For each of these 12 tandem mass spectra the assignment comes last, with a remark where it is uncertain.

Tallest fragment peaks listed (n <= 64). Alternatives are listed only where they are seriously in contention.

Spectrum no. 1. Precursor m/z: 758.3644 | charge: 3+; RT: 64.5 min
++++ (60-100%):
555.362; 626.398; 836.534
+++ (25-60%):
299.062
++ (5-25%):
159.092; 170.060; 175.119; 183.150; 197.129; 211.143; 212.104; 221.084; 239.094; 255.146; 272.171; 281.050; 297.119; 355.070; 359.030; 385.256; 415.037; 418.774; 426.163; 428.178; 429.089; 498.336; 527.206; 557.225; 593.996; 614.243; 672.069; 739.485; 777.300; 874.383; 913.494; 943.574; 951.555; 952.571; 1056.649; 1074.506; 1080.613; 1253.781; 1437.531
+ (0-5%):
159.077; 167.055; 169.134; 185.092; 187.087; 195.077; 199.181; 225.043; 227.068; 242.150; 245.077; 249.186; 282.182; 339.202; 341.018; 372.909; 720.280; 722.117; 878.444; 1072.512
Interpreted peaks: 175.119 is y1 +R, 272.171 is y2 +P, 385.256 is y3 +I, 498.336 is y4 +I, 555.362 is y5 +G, 626.398 is y6 +A, 739.485 is y7 +L, 836.534 is y8 +P, 418.774 is y8^2+, 951.555 is y9 +D, 1080.613 is y10 +E, 185.092 is b2 +SP, 428.178 is b4 +NE, 614.243 is b5 +E[Carbamidomethyl], 777.300 is b6 +Y, 1437.531 is b11, 255.146 is y2-NH3, 183.150 is internal-PL-CO, 211.143 is internal-PL, 212.104 is internal-PN, 227.068 is internal-ED-H2O, 242.150 is internal-LAG, 245.077 is internal-ED, 282.182 is internal-PLA, 339.202 is internal-PLAG, 527.206 is internal-PNEE[Carbamidomethyl], 159.092 is immonium W
ID: SPNEE[Carbamidomethyl]YTWEEDPLAGIIPR
Reliability: possible, 45%
Next best: SPNEEYTWE[Carbamidomethyl]EDPLAGIIPR (unlikely, 20%); none of these (unlikely, 35%)
The site of the modification is ambiguous.

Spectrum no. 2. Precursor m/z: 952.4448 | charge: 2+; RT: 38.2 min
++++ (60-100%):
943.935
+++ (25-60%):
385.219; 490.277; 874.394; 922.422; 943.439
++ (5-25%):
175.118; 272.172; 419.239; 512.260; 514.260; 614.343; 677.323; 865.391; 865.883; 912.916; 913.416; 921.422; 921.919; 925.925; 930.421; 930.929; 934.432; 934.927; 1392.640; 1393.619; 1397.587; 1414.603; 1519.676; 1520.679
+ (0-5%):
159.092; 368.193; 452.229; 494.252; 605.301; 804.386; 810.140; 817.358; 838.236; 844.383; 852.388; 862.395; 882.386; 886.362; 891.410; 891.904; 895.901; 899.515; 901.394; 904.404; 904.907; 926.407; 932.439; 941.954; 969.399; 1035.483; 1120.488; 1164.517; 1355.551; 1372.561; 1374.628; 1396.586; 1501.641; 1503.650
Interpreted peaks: no assignments
ID: unidentified

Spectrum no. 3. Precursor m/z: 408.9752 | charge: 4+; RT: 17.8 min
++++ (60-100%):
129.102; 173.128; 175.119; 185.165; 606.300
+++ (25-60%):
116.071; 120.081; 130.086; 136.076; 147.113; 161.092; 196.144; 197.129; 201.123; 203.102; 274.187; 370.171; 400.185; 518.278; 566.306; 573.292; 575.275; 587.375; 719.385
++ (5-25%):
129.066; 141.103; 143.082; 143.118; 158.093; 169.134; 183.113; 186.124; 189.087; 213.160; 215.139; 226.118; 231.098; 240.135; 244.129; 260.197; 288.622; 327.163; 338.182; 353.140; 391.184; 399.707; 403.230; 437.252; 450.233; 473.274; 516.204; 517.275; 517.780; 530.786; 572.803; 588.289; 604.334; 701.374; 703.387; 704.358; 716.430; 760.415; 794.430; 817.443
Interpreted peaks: 147.113 is y1 +K, 704.358 is y5, 817.443 is y6 +I, 473.274 is y7^2+ +K, 530.786 is y8^2+ +D, 566.306 is y9^2+ +A, 189.087 is b2 +TS, 129.102 is y1-H2O, 130.086 is y1-NH3, 161.092 is a2
ID: TSLTVADKIEDQK[Carbamidomethyl]K
Reliability: unlikely, 20%
Next best: TSLTVADKIE[Carbamidomethyl]DQKK (unlikely, 10%); TSLTVADKIED[Carbamidomethyl]QKK (unlikely, 10%); none of these (possible, 60%)
The site of the modification is ambiguous.

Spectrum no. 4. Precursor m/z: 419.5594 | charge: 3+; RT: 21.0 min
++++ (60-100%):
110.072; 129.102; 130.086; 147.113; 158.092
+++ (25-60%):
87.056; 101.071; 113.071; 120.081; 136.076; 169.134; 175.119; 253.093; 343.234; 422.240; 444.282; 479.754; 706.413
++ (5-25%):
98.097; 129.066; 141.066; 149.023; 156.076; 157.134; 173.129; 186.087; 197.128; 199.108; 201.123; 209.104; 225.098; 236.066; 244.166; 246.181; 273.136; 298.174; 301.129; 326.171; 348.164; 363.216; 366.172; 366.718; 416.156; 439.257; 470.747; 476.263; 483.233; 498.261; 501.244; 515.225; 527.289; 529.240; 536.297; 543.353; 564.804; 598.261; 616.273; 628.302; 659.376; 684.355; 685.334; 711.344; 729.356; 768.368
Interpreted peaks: 147.113 is y1 +K, 246.181 is y2 +V, 343.234 is y3 +P, 444.282 is y4 +T, 543.353 is y5 +V, 706.413 is y6 +Y, 422.240 is y7^2+ +H, 479.754 is y8^2+ +D, 536.297 is y9^2+ +I, 186.087 is b2 +[Carbamidomethyl]-GA, 129.102 is y1-H2O, 130.086 is y1-NH3, 470.747 is y8-H2O^2+, 527.289 is y9-H2O^2+, 87.056 is a1, 158.092 is a2, 169.134 is internal-PV-CO, 173.129 is internal-VT-CO, 197.128 is internal-PV, 199.108 is internal-TP, 201.123 is internal-VT, 225.098 is internal-DH-CO, 253.093 is internal-DH, 273.136 is internal-HY-CO, 298.174 is internal-VTP, 301.129 is internal-HY, 416.156 is internal-DHY, 501.244 is internal-HYVT, 515.225 is internal-DHYV, 529.240 is internal-IDHY, 110.072 is immonium H, 136.076 is immonium Y
ID: [Carbamidomethyl]-GAIDHYVTPVK
Reliability: likely, 70%
Next best: none of these (unlikely, 30%)

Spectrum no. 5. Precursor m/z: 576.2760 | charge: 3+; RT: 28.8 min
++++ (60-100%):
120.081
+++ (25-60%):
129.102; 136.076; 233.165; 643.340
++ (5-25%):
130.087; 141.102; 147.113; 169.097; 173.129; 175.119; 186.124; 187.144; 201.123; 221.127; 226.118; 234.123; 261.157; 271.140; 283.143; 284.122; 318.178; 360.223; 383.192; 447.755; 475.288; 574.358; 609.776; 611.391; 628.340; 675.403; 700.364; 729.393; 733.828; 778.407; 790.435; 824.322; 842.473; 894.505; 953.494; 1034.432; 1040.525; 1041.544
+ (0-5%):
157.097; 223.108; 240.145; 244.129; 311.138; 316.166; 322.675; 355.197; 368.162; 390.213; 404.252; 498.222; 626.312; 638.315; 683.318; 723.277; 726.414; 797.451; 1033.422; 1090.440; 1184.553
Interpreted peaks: 147.113 is y1 +K, 360.223 is y3 +VN, 643.340 is y6 +PGE, 1033.422 is y9 +DC[Carbamidomethyl]D, 609.776 is y10^2+ +K[Carbamidomethyl], 683.318 is y11^2+ +F, 261.157 is b2 +FL, 733.828 is b12^2+, 129.102 is y1-H2O, 130.087 is y1-NH3, 244.129 is y2-NH3, 626.312 is y6-NH3, 233.165 is a2, 284.122 is internal-PGE, 383.192 is internal-PGEV, 120.081 is immonium F, 1034.432 is y9 isotope
ID: FLTFK[Carbamidomethyl]DC[Carbamidomethyl]DPGEVNK
Reliability: possible, 50%
Next best: FLTFKDC[Carbamidomethyl]D[Carbamidomethyl]PGEVNK (unlikely, 10%); [Carbamidomethyl]-FLTFKDC[Carbamidomethyl]DPGEVNK (unlikely, 5%); FLTFKD[Carbamidomethyl]C[Carbamidomethyl]DPGEVNK (unlikely, 5%); none of these (unlikely, 30%)
The site of the modification is ambiguous.

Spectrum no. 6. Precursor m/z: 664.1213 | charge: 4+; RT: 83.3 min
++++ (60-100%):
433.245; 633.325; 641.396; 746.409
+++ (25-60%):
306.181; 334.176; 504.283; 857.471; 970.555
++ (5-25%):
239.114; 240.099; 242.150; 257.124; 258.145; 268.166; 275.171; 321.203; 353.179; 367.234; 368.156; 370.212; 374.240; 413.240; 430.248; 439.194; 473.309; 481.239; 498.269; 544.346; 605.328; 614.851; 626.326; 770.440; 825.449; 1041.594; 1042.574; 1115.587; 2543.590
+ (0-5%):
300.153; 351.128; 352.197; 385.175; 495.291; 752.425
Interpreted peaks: 275.171 is y2 +QK, 374.240 is y3 +V, 473.309 is y4 +V, 544.346 is y5 +A, 641.396 is y6 +P, 321.203 is y6^2+, 770.440 is y7 +E, 857.471 is y8 +S, 970.555 is y9 +L, 1041.594 is y10 +A, 334.176 is b2 +[Carbamidomethyl]-IY, 433.245 is b3 +V, 504.283 is b4 +A, 633.325 is b5 +E, 746.409 is b6 +L, 258.145 is y2-NH3, 752.425 is y7-H2O, 825.449 is y15-NH3^2+, 306.181 is a2, 605.328 is a5, 242.150 is internal-IQ, 257.124 is internal-QQ, 268.166 is internal-PAV, 367.234 is internal-PAVV, 385.175 is internal-SEPA, 413.240 is internal-VAEL, 495.291 is internal-PAVVQ, 498.269 is internal-QQLQ
ID: [Carbamidomethyl]-IYVAELIQQLQQQALSEPAVVQK
Reliability: likely, 75%
Next best: none of these (unlikely, 25%)

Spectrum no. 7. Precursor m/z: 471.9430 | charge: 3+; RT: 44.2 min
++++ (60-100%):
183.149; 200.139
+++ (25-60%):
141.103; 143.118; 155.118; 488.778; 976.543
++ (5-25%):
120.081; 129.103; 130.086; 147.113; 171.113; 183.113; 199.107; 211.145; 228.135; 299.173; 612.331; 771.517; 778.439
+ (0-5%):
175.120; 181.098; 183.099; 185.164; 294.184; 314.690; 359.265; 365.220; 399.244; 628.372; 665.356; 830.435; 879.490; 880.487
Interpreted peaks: 147.113 is y1 +K, 365.220 is y3 +FA, 183.113 is y3^2+, 665.356 is y5 +K[Carbamidomethyl]D, 778.439 is y6 +L, 879.490 is y7 +T, 976.543 is y8 +P, 488.778 is y8^2+, 228.135 is b2 +NI, 129.103 is y1-H2O, 130.086 is y1-NH3, 200.139 is a2, 171.113 is internal-PT-CO, 181.098 is internal-PT-H2O, 183.149 is internal-IP-CO, 199.107 is internal-PT, 211.145 is internal-IP, 612.331 is internal-PTLK[Carbamidomethyl]D, 120.081 is immonium F
ID: NIPIPTLK[Carbamidomethyl]DFAK
Reliability: possible, 50%
Next best: NIPIPTLKD[Carbamidomethyl]FAK (unlikely, 25%); none of these (unlikely, 25%)
The site of the modification is ambiguous.

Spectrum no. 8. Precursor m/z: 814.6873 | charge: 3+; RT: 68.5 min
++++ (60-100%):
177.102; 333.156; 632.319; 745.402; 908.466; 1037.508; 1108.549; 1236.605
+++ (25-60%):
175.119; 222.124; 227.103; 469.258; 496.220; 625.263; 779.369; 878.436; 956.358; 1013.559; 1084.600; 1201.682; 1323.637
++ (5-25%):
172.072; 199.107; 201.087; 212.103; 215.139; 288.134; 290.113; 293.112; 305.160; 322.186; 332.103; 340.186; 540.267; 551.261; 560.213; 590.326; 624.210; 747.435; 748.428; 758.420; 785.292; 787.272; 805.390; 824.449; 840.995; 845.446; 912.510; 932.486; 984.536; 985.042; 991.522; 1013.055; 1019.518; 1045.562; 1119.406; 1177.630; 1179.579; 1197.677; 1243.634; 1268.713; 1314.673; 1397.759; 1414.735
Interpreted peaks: 175.119 is y1 +R, 322.186 is y2 +F, 469.258 is y3 +F, 632.319 is y4 +Y, 745.402 is y5 +L, 908.466 is y6 +Y, 1037.508 is y7 +E, 1108.549 is y8 +A, 1179.579 is y9 +A, 1236.605 is y10 +G, 1323.637 is y11 +S, 333.156 is b2 +[Carbamidomethyl]-FQ, 496.220 is b3 +Y, 625.263 is b4 +E, 785.292 is b5 +C[Carbamidomethyl], 956.358 is b7 +GN, 177.102 is a1, 305.160 is a2, 172.072 is internal-GN, 201.087 is internal-AE, 293.112 is internal-YE, 332.103 is internal-C[Carbamidomethyl]GN
ID: [Carbamidomethyl]-FQYEC[Carbamidomethyl]GNYSGAAEYLYFFR
Reliability: likely, 70%
Next best: none of these (unlikely, 30%)

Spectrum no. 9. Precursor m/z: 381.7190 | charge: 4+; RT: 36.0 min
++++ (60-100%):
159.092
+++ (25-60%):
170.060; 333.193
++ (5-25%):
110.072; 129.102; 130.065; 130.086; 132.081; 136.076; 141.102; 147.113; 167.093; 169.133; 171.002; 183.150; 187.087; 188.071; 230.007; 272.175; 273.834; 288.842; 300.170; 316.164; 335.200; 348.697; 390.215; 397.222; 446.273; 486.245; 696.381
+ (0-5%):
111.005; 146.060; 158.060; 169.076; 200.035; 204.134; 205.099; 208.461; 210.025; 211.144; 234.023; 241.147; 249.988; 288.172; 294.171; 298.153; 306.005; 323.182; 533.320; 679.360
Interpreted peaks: 147.113 is y1 +K, 333.193 is y2 +W, 446.273 is y3 +L, 211.144 is b2 +PL, 533.320 is b4 +H[Carbamidomethyl]K, 696.381 is b5 +Y, 348.697 is b5^2+, 397.222 is b6^2+ +P, 129.102 is y1-H2O, 130.086 is y1-NH3, 316.164 is y2-NH3, 679.360 is b5-NH3, 183.150 is a2, 272.175 is internal-WL-CO, 300.170 is internal-WL, 323.182 is internal-H[Carbamidomethyl]K, 486.245 is internal-H[Carbamidomethyl]KY, 110.072 is immonium H, 136.076 is immonium Y, 159.092 is immonium W
ID: PLH[Carbamidomethyl]KYPVWLWK
Reliability: unlikely, 30%
Next best: [Carbamidomethyl]-PLHKYPVWLWK (unlikely, 25%); PLHK[Carbamidomethyl]YPVWLWK (unlikely, 20%); none of these (unlikely, 25%)
The site of the modification is ambiguous.

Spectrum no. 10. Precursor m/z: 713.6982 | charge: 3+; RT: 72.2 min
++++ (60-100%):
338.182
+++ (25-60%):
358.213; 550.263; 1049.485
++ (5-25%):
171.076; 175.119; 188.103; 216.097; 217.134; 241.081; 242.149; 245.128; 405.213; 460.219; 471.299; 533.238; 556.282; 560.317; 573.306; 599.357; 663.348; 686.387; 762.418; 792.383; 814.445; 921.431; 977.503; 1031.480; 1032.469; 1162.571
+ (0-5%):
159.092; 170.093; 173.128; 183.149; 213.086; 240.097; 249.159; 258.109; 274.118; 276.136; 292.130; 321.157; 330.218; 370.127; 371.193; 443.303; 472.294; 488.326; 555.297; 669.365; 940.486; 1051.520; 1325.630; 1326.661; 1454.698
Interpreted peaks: 175.119 is y1 +R, 338.182 is y2 +Y, 550.263 is y4 +PD, 663.348 is y5 +I, 792.383 is y6 +E, 921.431 is y7 +E, 1049.485 is y8 +Q, 1162.571 is y9 +I, 1325.630 is y10 +Y, 216.097 is b2 +[Carbamidomethyl]-AS, 460.219 is b4 +PF, 573.306 is b5 +L, 686.387 is b6 +L, 814.445 is b7 +Q, 977.503 is b8 +Y, 321.157 is y2-NH3, 533.238 is y4-NH3, 1031.480 is y8-H2O, 1032.469 is y8-NH3, 555.297 is b5-H2O, 188.103 is a2, 213.086 is internal-PD, 217.134 is internal-PF-CO, 240.097 is internal-QE-H2O, 242.149 is internal-LQ, 245.128 is internal-PF, 258.109 is internal-QE, 292.130 is internal-QY, 358.213 is internal-PFL, 371.193 is internal-IQE, 405.213 is internal-LQY, 471.299 is internal-PFLL, 599.357 is internal-PFLLQ, 762.418 is internal-PFLLQY
ID: [Carbamidomethyl]-ASPFLLQYIQEEIPDYR
Reliability: possible, 60%
Next best: none of these (possible, 40%)

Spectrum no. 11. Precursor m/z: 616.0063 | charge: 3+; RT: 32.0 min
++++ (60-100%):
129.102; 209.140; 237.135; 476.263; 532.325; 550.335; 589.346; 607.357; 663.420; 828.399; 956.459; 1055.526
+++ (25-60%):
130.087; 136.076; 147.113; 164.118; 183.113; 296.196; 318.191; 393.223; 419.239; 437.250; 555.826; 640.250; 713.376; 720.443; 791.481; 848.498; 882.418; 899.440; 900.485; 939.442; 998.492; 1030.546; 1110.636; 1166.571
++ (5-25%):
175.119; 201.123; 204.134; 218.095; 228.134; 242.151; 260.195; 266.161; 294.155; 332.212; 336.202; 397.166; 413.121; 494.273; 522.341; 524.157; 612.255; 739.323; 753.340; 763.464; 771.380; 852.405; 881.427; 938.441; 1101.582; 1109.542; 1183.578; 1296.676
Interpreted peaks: 147.113 is y1 +K, 260.195 is y2 +L, 713.376 is y5 +C[Carbamidomethyl]H[Carbamidomethyl]V, 828.399 is y6 +D, 956.459 is y7 +Q, 1055.526 is y8 +V, 1183.578 is y9 +Q, 1296.676 is y10 +L, 237.135 is b2 +HV, 336.202 is b3 +V, 437.250 is b4 +T, 550.335 is b5 +L, 663.420 is b6 +L, 332.212 is b6^2+, 791.481 is b7 +Q, 129.102 is y1-H2O, 130.087 is y1-NH3, 938.441 is y7-H2O, 939.442 is y7-NH3, 1166.571 is y9-NH3, 318.191 is b3-H2O, 419.239 is b4-H2O, 532.325 is b5-H2O, 209.140 is a2, 522.341 is a5, 183.113 is internal-VT-H2O, 201.123 is internal-VT, 228.134 is internal-QV, 242.151 is internal-LQ, 266.161 is internal-H[Carbamidomethyl]V-CO, 294.155 is internal-H[Carbamidomethyl]V
ID: HVVTLLQVQDC[Carbamidomethyl]H[Carbamidomethyl]VLK
Reliability: likely, 70%
Next best: none of these (unlikely, 30%)

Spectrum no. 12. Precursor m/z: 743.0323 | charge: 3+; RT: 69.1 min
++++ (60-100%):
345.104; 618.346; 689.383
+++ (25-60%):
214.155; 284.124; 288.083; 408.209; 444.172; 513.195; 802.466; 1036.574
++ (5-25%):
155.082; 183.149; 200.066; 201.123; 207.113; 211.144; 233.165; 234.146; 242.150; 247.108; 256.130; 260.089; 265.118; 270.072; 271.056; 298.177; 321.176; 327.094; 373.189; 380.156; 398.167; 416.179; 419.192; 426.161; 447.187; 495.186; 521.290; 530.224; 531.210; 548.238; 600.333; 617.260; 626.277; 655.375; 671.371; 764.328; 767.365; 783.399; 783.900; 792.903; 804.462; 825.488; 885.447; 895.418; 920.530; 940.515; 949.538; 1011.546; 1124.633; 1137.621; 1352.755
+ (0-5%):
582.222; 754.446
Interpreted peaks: 234.146 is y2 +SK, 321.176 is y3 +S, 408.209 is y4 +S, 521.290 is y5 +I, 618.346 is y6 +P, 689.383 is y7 +A, 802.466 is y8 +L, 949.538 is y9 +F, 1036.574 is y10 +S, 1137.621 is y11 +T, 288.083 is b2 +[Carbamidomethyl]-DD, 345.104 is b3 +G, 444.172 is b4 +V, 531.210 is b5 +S, 600.333 is y6-H2O, 671.371 is y7-H2O, 783.399 is y15-H2O^2+, 270.072 is b2-H2O, 327.094 is b3-H2O, 426.161 is b4-H2O, 513.195 is b5-H2O, 626.277 is b6-H2O, 260.089 is a2, 416.179 is a4, 155.082 is internal-PG, 183.149 is internal-IP-CO, 201.123 is internal-SI, 211.144 is internal-IP, 247.108 is internal-YT-H2O, 265.118 is internal-YT, 284.124 is internal-PGE, 298.177 is internal-SIP, 447.187 is internal-PGEY, 548.238 is internal-PGEYT, 783.900 is y15-H2O^2+ isotope
ID: [Carbamidomethyl]-DDGVSIPGEYTSFLAPISSSK
Reliability: likely, 65%
Next best: DD[Carbamidomethyl]GVSIPGEYTSFLAPISSSK (unlikely, 5%); none of these (unlikely, 30%)
The site of the modification is ambiguous.

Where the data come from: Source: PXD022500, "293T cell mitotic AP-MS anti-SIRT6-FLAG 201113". The material is from Homo sapiens. The sample: strain: HEK293T; material: cells; treatment: paclitaxel (mitotic arrest); time: mitosis; medium: DMEM with 10% fetal bovine serum; extract: anti-FLAG immunoprecipitation, in-gel digest. Digestion was done with trypsin. How were the spectra acquired? On Q Exactive HF, using HCD.